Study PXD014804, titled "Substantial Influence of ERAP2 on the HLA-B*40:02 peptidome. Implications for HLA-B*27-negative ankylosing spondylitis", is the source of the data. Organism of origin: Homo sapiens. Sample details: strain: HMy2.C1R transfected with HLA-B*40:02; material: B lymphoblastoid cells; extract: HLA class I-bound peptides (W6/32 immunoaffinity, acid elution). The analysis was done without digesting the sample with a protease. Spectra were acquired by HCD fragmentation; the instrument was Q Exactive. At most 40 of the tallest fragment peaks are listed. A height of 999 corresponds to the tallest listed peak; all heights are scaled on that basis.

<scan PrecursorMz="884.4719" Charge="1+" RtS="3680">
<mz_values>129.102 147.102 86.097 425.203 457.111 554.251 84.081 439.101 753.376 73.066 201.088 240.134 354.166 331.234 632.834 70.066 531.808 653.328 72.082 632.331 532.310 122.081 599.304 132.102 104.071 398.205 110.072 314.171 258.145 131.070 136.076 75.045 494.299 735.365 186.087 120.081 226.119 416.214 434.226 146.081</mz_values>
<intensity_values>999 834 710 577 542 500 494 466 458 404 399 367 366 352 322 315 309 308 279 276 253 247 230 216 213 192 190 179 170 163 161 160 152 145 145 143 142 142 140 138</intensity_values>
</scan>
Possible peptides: {"[-17.0265]-QEIAEKAL": "35%", "[-17.0265]-QELAEKAL": "35%", "KMMYKAI": "25%"}
Identified fragments, assuming the first: 84.08 imm K-17, 86.10 imm L/I, 132.10 y1, 314.17 int(EIA), 331.23 y3, 354.17 b3, 425.20 b4, 554.25 b5, 735.37 b7-18, 753.38 b7